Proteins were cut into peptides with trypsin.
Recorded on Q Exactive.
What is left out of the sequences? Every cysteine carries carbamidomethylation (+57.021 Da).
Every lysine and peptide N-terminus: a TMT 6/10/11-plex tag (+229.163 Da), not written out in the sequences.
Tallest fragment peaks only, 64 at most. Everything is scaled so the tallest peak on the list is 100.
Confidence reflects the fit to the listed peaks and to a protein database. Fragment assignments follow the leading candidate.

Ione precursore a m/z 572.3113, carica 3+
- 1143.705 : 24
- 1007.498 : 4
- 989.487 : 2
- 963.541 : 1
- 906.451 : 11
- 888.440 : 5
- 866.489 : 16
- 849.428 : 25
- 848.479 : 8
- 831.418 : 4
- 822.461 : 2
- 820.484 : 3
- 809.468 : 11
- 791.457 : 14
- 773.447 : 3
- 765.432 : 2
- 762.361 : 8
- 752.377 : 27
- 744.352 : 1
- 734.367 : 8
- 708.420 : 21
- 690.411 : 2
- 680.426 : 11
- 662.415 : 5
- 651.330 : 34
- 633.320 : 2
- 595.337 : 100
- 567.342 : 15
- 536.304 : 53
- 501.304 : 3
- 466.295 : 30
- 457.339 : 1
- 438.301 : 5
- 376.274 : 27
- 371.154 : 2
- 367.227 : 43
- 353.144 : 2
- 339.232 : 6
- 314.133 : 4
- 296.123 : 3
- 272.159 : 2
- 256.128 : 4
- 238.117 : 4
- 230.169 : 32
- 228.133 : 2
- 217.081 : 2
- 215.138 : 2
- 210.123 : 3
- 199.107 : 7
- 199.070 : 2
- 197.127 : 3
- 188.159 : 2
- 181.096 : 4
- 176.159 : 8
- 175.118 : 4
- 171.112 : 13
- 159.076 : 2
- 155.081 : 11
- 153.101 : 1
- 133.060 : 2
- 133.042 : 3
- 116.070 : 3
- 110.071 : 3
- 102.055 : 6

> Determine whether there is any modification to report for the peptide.
No.

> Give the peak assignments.
595.337 b3+; 536.304 y2+; 367.227 b1+; 651.330 y3+; 230.169 whole tag; 466.295 b2+; 376.274 y1+; 752.377 y4+; 849.428 y5+; 708.420 b4+; 866.489 b6+; 567.342 a3+; 791.457 b5-H2O+; 171.112 internal-PT-CO; 155.081 internal-GP; 906.451 y6+; 809.468 b5+; 680.426 a4+; 734.367 y4-H2O+; 848.479 b6-H2O+; 199.107 internal-PT; 102.055 imm(E); 339.232 a1+; 438.301 a2+; 888.440 y6-H2O+; 256.128 internal-TGP; 831.418 y5-H2O+; 238.117 internal-TGP-H2O; 181.096 internal-PT-H2O; 314.133 internal-PTD; 1007.498 y7+; 197.127 internal-IT-H2O; 296.123 internal-PTD-H2O; 110.071 imm(H); 133.042 imm(C(cam)); 371.154 internal-GPTD; 272.159 internal-ITG; 199.070 internal-TD-H2O; 159.076 internal-TG; 215.138 internal-IT; 989.487 y7-H2O+; 633.320 y3-H2O+; 690.411 b4-H2O+; 217.081 internal-TD; 963.541 b7+

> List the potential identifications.
HVEITGPTDCK, high

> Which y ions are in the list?
y1, y2, y3, y4, y5, y6 and y7.

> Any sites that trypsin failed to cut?
It has none.

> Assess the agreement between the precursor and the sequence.
The theoretical value, m/z 572.3115, yields a relative error of -0.3 ppm.

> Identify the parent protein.
Malate synthase (NEMVEDRAFT_v1g160432, A7RM90), residues 86 to 96.